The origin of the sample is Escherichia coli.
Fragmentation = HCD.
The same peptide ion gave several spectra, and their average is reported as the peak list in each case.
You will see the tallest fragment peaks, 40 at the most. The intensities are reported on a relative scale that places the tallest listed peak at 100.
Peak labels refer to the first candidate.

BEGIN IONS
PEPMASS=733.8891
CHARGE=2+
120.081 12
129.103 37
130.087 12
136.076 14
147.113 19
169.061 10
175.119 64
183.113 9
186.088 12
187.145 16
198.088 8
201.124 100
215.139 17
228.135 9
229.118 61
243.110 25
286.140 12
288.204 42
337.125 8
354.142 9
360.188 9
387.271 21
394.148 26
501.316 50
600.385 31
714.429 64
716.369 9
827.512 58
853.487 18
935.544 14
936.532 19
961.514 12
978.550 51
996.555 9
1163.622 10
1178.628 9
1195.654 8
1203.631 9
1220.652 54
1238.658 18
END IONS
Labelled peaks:
* 175.119 = y1
* 186.088 = GQ internal
* 201.124 = a2
* 229.118 = b2
* 243.110 = GGQ internal
* 286.140 = b3
* 288.204 = y2
* 387.271 = y3
* 501.316 = y4
* 600.385 = y5
* 714.429 = y6
* 996.555 = y8
* 1238.658 = y11
Candidate peptides:
#1 VEGGQHL(diox)NVNVLR | confident
Elemental formula: C61H103N21O21
Theoretical neutral mass: 1465.7637 Da
Explained intensity: 51%
Residues the ladder does not order: V1-E2, G4-Q5, H6-L7